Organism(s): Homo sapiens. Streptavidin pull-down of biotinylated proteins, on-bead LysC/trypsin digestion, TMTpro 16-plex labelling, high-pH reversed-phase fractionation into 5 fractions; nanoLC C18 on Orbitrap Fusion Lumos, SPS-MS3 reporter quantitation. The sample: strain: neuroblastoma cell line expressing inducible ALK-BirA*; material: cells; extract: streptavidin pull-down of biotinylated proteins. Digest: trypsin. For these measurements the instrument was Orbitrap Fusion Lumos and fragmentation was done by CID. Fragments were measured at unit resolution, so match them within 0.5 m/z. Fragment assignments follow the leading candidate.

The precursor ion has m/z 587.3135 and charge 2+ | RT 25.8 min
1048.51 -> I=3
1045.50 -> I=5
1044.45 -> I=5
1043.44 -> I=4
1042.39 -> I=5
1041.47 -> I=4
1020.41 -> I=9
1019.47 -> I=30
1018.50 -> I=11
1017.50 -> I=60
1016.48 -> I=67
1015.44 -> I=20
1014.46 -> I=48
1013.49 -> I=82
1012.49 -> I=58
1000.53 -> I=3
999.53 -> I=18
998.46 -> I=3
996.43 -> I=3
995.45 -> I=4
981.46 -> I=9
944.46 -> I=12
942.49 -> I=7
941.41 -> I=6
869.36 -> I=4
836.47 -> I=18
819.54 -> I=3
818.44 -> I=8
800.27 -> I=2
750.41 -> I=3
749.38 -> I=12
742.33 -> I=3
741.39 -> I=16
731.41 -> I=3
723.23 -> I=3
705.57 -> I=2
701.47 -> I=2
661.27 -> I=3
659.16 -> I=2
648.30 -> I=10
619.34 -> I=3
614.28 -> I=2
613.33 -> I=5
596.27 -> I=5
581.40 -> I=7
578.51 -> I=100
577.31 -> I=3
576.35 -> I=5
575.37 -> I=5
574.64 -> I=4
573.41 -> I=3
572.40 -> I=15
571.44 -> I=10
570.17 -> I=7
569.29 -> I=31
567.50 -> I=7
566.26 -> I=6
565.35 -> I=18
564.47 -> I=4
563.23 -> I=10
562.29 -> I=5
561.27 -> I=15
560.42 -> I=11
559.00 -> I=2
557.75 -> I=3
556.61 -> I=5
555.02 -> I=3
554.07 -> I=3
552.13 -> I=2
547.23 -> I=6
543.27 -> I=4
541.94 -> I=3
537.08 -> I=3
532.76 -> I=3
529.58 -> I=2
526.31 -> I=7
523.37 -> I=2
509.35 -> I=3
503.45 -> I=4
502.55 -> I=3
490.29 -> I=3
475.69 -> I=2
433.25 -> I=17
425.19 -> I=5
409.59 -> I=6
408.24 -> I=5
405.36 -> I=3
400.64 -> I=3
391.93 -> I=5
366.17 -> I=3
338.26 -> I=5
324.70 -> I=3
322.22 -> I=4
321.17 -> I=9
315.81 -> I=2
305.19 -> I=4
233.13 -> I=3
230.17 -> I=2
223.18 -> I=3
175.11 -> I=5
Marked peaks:
y1: 175.11
y2: 338.26
y3: 425.19
y4: 526.31
y5: 613.33
y6: 741.39
b1: 433.25
b2: 561.27
b3: 648.30
b4: 749.38
b5: 836.47
b6: 999.53
y2-NH3: 321.17
y5-NH3: 596.27
b2-H2O: 543.27
b4-H2O: 731.41
b5-H2O: 818.44
b6-H2O: 981.46
prec-H2O²⁺: 578.51
b2 iso1: 562.29
y5 iso1: 614.28
y6 iso1: 742.33
b4 iso1: 750.41
b5-H2O iso1: 819.54
b6 iso1: 1000.53
First choice: (tmtpro)-QQSTSYR
Estimated probability: 99%
Chemical formula: C43[13C]7H81N13[15N]2O17; Precursor mass error: +1.2 ppm; Share of listed intensity explained: 29%; Bond coverage: 6 of 6; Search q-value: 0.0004; From protein: Thyroid receptor-interacting protein 11 (TRIP11, Q15643)